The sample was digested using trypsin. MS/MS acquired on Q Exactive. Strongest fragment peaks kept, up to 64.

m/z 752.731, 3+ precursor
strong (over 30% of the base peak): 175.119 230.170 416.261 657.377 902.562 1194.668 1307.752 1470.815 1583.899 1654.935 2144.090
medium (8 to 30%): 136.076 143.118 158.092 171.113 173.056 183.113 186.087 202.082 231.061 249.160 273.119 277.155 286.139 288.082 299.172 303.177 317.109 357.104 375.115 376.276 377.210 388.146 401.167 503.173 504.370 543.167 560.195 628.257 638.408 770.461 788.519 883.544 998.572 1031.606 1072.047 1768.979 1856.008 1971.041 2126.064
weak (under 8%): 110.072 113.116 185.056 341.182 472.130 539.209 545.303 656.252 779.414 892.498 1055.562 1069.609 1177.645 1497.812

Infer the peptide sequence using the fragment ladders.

The precursor has m/z 752.731 and charge 3+, which gives a neutral mass of 2255.171 Da.

y-ion ladder, read starting at the C-terminus, from H2O plus a proton (19.018):
y1 175.119: +156.101 = R
y 303.177: +128.058 = a gap that may be Q, or A + G (this step gives no order)
y 416.261: +113.084 = L/I
y 545.303: +129.042 = E
y 902.562: +357.259 = K(+229.16)
y 1031.606: +129.044 = E
y 1194.668: +163.062 = Y
y 1307.752: +113.084 = L/I
y 1470.815: +163.063 = Y
y 1583.899: +113.084 = L/I
y 1654.935: +71.036 = A
y 1768.979: +114.044 = N
y 1856.008: +87.029 = S
y 1971.041: +115.033 = D
Step from the last y ion to MH+: 285.14 = a gap that may be E + R, or V + W (this step gives no order)

We read the b series from the N-terminus, starting from a proton (1.007):
b2 171.113: +170.106 = a gap that may be A + V, or G + L/I (this step gives no order)
b3 286.139: +115.026 = D
b4 401.167: +115.028 = D

Putting the steps together: [170.106 Da]DDSNALYLYEK(tmt)EL[128.058 Da]R. This is not a full sequence. Leu and Ile weigh the same, so both are written L.

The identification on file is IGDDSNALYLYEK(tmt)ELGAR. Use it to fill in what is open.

- IG: calculated 170.106, observed 170.106
- GA: calculated 128.059, observed 128.058
The peptide's calculated mass is 2255.164 Da.

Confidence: near certain, 99%
Explained peaks: 175.119 [y1] | 303.177 [y3] | 416.261 [y4] | 545.303 [y5] | 902.562 [y6] | 1031.606 [y7] | 1194.668 [y8] | 1307.752 [y9] | 1470.815 [y10] | 1583.899 [y11] | 1654.935 [y12] | 1768.979 [y13] | 1856.008 [y14] | 1971.041 [y15] | 1072.047 [y17++] | 171.113 [b2] | 286.139 [b3] | 401.167 [b4] | 158.092 [y1-NH3] | 1177.645 [y8-NH3] | 2126.064 [y17-NH3] | 656.252 [b7-NH3] | 143.118 [a2] | 173.056 [GD internal] | 186.087 [NA internal] | 202.082 [SN internal] | 231.061 [DD internal] | 249.160 [LY-CO internal] | 273.119 [SNA internal] | 277.155 [LY internal] | 288.082 [GDD internal] | 299.172 [NAL internal] | 317.109 [DSN internal] | 375.115 [GDDS internal] | 388.146 [DSNA internal] | 779.414 [YEK(tmt)E internal] | 136.076 [Y immonium] | 230.170 [whole tag]